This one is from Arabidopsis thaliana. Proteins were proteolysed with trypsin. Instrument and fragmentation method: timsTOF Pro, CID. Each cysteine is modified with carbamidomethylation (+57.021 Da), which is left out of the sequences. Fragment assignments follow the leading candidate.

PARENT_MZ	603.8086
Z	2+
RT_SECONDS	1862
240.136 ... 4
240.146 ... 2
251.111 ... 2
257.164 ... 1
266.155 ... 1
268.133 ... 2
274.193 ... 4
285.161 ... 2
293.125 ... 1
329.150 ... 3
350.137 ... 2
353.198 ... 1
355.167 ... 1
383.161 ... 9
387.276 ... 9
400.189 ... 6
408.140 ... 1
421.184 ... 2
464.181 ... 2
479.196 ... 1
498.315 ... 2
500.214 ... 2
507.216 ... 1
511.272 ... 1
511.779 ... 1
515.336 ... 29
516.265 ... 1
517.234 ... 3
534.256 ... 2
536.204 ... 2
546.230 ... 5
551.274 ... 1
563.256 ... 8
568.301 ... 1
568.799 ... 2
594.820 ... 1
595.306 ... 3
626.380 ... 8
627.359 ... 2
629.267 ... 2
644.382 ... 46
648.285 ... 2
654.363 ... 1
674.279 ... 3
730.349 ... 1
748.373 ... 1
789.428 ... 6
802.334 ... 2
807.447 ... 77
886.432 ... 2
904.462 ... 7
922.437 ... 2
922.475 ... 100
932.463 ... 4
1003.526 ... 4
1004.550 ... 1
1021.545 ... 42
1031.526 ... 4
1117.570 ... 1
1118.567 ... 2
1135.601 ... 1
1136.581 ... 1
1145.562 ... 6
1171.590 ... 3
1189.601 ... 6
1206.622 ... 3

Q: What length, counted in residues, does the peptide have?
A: It contains 10 residues.

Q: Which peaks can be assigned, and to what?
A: 274.193 is y2 +VR, 387.276 is y3 +I, 515.336 is y4 +Q, 644.382 is y5 +E, 807.447 is y6 +Y, 922.475 is y7 +D, 1021.545 is y8 +V, 511.272 is y8^2, 1135.601 is y9 +N, 568.301 is y9^2, 285.161 is b3 +ANV, 400.189 is b4 +D, 563.256 is b5 +Y, 498.315 is y4-NH3, 627.359 is y5-NH3, 789.428 is y6-H2O, 904.462 is y7-H2O, 1003.526 is y8-H2O, 1117.570 is y9-H2O, 1118.567 is y9-NH3, 268.133 is b3-NH3, 383.161 is b4-NH3, 546.230 is b5-NH3, 674.279 is b6-H2O, 257.164 is a3, 594.820 is parent-H2O^2, 595.306 is parent-NH3^2, 1206.622 is parent, 329.150 is int. NVD, 507.216 is int. VDYE, 536.204 is int. DYEQ

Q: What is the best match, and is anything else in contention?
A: ANVDYEQIVR (secure)